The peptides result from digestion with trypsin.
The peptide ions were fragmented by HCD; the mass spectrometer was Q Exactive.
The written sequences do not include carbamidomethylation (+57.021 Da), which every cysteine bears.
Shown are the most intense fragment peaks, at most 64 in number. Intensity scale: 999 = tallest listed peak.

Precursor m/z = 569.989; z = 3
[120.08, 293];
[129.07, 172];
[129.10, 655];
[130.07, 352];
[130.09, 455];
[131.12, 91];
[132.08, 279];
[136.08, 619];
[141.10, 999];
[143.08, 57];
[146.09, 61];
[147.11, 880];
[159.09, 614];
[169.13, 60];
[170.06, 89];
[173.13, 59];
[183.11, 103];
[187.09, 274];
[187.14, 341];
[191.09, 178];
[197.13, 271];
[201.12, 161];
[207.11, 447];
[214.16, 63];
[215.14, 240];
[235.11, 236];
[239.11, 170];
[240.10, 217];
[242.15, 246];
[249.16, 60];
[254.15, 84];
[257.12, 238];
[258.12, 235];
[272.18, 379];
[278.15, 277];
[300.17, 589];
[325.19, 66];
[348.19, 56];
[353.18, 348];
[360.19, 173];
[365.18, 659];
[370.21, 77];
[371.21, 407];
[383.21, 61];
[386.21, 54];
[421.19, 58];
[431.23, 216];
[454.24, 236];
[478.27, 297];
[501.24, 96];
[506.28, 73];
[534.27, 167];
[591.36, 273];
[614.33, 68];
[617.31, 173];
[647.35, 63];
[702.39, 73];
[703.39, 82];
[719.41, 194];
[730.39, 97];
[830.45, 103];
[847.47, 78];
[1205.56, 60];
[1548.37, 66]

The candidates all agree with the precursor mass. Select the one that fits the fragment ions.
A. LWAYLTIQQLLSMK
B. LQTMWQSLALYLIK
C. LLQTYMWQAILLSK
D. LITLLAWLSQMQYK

A, namely LWAYLTIQQLLSMK. How many b and y ions match? 11 for A, 3 for B, 1 for C and 1 for D.

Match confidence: 0.99
What each peak is: 147.11: y1, 365.18: y3, 129.10: y1-H2O, 136.08: Imm-Y, 159.09: Imm-W, 300.17: b2, 130.09: y1-NH3, 207.11: int. AY-CO, 371.21: b3, 272.18: a2, 187.14: int. LT-CO, 478.27: y4, 278.15: y2, 591.36: y5, 197.13: int. LT-H2O, 242.15: int. IQ, 215.14: int. LT, 257.12: int. QQ, 235.11: int. AY, 258.12: int. WA, 719.41: y6, 534.27: b4, 201.12: int. LS, 183.11: int. LS-H2O, 830.45: y7-NH3, 730.39: b6-H2O, 847.47: y7, 370.21: int. IQQ, 702.39: y6-NH3, 506.28: a4, 647.35: b5, 214.16: int. IQ-CO, 173.13: int. LS-CO, 421.19: int. WAY, 348.19: int. AYL